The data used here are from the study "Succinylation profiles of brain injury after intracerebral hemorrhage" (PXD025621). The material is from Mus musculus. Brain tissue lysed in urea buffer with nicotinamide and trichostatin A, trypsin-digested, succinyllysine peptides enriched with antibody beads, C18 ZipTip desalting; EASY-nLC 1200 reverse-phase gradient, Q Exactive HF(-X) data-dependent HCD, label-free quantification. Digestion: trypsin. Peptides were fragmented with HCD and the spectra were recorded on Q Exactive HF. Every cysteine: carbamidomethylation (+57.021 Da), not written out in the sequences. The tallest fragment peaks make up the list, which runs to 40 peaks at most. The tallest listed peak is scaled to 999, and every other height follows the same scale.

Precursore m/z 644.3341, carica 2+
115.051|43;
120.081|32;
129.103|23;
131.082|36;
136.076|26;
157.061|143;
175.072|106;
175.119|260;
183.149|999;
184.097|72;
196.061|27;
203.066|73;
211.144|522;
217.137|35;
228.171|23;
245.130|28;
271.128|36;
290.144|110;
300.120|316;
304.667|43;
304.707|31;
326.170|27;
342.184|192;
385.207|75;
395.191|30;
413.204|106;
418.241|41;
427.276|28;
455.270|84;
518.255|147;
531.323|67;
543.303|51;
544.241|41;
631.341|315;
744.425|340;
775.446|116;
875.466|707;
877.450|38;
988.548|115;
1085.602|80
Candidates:
* SDPIMLLK[Succinyl]DR | confident, 99%
PTMs: succinylation on K8 | Elemental formula: C55H94N14O19S | Bonds covered: 8 of 9 | From protein: Pyruvate dehydrogenase E1 component subunit alpha, somatic form, mitochondrial (Pdha1, P35486) | Position in protein: 314-323 | Species: Mus musculus | Precursor neutral mass: 1286.654 Da | Order not shown by the fragments: S1-D2
Peak annotations:
y1 175.12
y2 290.14
y3 518.26
y4 631.34
y5 744.43
y6 875.47
y7 988.55
y8 1085.60
y8 2+ 543.30
b2 203.07
b3 300.12
b4 413.20
b5 544.24
b4-H2O 395.19
a2 175.07
a4 385.21
internal PI-CO 183.15
internal PI 211.14
internal IM-CO 217.14
internal IM 245.13
internal DPI 326.17
internal PIM 342.18
internal PIML 455.27